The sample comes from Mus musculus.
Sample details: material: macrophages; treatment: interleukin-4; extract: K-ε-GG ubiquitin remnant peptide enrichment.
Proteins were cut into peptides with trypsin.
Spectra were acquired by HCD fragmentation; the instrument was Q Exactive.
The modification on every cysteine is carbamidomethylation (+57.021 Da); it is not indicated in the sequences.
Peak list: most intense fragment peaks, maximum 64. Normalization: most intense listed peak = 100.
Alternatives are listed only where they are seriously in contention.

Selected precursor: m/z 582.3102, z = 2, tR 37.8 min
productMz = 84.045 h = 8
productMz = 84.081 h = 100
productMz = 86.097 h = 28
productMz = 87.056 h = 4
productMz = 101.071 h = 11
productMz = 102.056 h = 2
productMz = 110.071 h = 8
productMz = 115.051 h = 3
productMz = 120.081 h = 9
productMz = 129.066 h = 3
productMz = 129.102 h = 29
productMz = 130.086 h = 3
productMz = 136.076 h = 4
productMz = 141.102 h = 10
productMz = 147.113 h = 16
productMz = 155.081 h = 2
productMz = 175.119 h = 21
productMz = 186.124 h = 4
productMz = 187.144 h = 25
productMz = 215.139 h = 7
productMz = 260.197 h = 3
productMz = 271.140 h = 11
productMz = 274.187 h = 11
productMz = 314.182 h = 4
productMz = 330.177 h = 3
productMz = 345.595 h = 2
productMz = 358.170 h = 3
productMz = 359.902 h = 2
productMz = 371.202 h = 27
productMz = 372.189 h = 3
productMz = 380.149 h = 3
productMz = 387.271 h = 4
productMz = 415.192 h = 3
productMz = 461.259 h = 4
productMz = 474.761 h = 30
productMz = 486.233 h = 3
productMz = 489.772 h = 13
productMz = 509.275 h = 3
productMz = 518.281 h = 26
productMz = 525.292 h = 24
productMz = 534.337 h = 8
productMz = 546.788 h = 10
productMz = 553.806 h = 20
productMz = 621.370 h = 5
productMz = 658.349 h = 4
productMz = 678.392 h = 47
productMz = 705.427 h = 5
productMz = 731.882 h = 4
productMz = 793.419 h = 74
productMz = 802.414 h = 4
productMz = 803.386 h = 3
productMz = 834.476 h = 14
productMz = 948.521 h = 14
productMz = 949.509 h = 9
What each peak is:
ion	m/z
y7	793.419
y6	678.392
immonium L/I	86.097
b3	371.202
y8^2	518.281
y1	175.119
a2	101.071
y2	274.187
y9^2	546.788
immonium F	120.081
y4	534.337
y5	621.370
y3	387.271
int(K[GG]D-CO)	330.177
b2	129.066
int(GK[GG]D)	415.192
b4	486.233
y8-H2O^2	509.275
int(K[GG]D)	358.170
Match: AGK[GG]DGSFLVR (secure, 99%)
Formula: C50H82N16O16; Calculated mass: 1162.6095 Da; Precursor mass error: -3.1 ppm; Share of listed intensity explained: 43%; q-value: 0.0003; Precursor neutral mass: 1162.606 Da; Residues whose order the peaks leave open: none